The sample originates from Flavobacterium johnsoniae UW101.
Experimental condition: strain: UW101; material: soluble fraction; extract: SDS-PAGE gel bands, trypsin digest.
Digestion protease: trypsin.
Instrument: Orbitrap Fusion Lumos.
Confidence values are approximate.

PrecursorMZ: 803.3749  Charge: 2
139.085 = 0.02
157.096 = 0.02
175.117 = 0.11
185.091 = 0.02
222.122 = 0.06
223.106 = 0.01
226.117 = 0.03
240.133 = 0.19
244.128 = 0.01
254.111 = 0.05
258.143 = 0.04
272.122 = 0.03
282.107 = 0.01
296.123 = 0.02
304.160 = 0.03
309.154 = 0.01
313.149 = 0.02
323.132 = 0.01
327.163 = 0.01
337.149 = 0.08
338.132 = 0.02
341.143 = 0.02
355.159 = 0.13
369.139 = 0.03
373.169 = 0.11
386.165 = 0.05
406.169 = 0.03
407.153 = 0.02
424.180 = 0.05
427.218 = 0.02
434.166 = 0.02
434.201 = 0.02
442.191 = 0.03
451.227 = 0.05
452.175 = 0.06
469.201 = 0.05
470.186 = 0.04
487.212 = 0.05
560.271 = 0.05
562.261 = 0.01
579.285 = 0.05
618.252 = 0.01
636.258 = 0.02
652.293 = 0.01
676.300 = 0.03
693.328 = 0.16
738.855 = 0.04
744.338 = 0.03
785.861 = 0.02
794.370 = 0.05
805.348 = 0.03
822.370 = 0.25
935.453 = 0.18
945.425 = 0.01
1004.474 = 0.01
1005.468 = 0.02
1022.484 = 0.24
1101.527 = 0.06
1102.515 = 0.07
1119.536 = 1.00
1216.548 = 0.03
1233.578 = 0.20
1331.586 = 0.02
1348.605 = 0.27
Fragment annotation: internal-PS-CO 157.096, y1 175.117, internal-PS 185.091, b2-H2O 240.133, internal-KD 244.128, b2 258.143, y2 304.160, b3-H2O 355.159, b3 373.169, internal-PSLE 427.218, y3-NH3 434.201, y3 451.227, b4-H2O 469.201, b4-NH3 470.186, b4 487.212, y9(2+) 560.271, y4-NH3 562.261, y4 579.285, y5-NH3 676.300, y5 693.328, y12(2+) 738.855, p-H2O(2+) 794.370, y6-NH3 805.348, y6 822.370, y7 935.453, y8-H2O 1004.474, y8 1022.484, y9-H2O 1101.527, y9-NH3 1102.515, y9 1119.536, y10-NH3 1216.548, y10 1233.578, y11-NH3 1331.586, y11 1348.605
Best candidate: EKDNPSLENQFER [0.99]
Backbone bonds with an ion: 12 of 12; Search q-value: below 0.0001; Protein match: Alpha-2-macroglobulin domain protein (Fjoh_0415, A5FMW7); Residues: 267-279; Observed mass: 1604.735 Da; Order not shown by the fragments: none